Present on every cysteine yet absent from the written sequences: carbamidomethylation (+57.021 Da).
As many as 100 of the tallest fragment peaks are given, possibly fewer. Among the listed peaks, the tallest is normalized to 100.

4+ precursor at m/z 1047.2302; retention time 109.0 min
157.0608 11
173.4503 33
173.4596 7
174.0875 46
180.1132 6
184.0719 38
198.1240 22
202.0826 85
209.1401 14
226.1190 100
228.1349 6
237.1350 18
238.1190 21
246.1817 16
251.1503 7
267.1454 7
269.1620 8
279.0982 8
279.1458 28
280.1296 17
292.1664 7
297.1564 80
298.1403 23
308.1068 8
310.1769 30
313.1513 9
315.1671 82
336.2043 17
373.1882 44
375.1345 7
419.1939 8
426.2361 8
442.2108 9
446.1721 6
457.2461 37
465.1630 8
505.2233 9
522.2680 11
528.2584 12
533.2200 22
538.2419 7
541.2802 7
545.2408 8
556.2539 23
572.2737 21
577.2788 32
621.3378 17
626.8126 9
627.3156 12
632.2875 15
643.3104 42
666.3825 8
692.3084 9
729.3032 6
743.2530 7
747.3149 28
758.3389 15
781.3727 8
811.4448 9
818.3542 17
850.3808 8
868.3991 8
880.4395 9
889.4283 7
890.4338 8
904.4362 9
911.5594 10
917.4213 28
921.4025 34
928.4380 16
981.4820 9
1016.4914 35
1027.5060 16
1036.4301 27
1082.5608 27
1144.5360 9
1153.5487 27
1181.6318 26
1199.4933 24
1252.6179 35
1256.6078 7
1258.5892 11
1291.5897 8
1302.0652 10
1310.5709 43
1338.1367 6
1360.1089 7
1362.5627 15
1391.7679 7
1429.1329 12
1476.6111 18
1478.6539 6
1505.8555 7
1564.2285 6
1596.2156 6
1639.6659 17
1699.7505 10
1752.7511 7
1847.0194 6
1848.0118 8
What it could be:
1. NSIPQFCVDAVVHVPYGTHPSQLYNYYDYDADFYK, 99%
PTMs: only the fixed ones
Calculated monoisotopic mass: 4184.8891 Da
Precursor mass error: +0.6 ppm
Explained intensity: 62%
Source protein: Glutaconate CoA-transferase subunit A (gctA, D5RC25)
Position in protein: 229-263
Stretches of unproven order: N1-S2, P4-H13, P15-S21, Y34-K35
Peak annotations: {"a(2)": 174.0875, "b(2)-H2O": 184.0719, "int PQ-CO": 198.1240, "b(2)": 202.0826, "int VH-CO": 209.1401, "int PQ": 226.1190, "int VH": 237.1350, "int YD": 279.0982, "y(2)-H2O": 292.1664, "b(3)-H2O": 297.1564, "b(3)-NH3": 298.1403, "int FC": 308.1068, "y(2)": 310.1769, "y(5)-H2O++": 313.1513, "b(3)": 315.1671, "int VVH": 336.2043, "int PQF": 373.1882, "int CVD": 375.1345, "int PYGT": 419.1939, "int SIPQ": 426.2361, "int CVDA": 446.1721, "y(3)": 457.2461, "int DYDA": 465.1630, "b(5)-H2O": 522.2680, "int PQFC": 533.2200, "int PYGTH": 556.2539, "y(4)": 572.2737, "int PQFCV": 632.2875, "y(5)": 643.3104, "int PQFCVD": 747.3149, "y(6)": 758.3389, "y(7)": 921.4025, "b(8)-H2O": 928.4380, "y(8)": 1036.4301, "b(21)++": 1153.5487, "y(9)": 1199.4933, "y(21)-NH3++": 1302.0652, "y(21)++": 1310.5709, "y(22)++": 1360.1089, "y(10)": 1362.5627, "y(11)": 1476.6111, "y(12)": 1639.6659, "y(13)": 1752.7511}
Likely co-fragmented peptide: NIANRIEGVDVPLLNLDVK (2+), giving b(2) 228.1349, y(2) 246.1817, b(7) 811.4448, y(8) 911.5594, b(10) 1082.5608, b(11) 1181.6318, b(13) 1391.7679, b(17) 1847.0194

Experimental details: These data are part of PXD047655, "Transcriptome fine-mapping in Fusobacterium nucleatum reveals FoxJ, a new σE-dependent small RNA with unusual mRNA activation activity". Taxon: Fusobacterium nucleatum subsp. nucleatum ATCC 23726. Proteins were subjected to digestion with trypsin. Mass spectrometer: Orbitrap Fusion. Fragmentation method: HCD.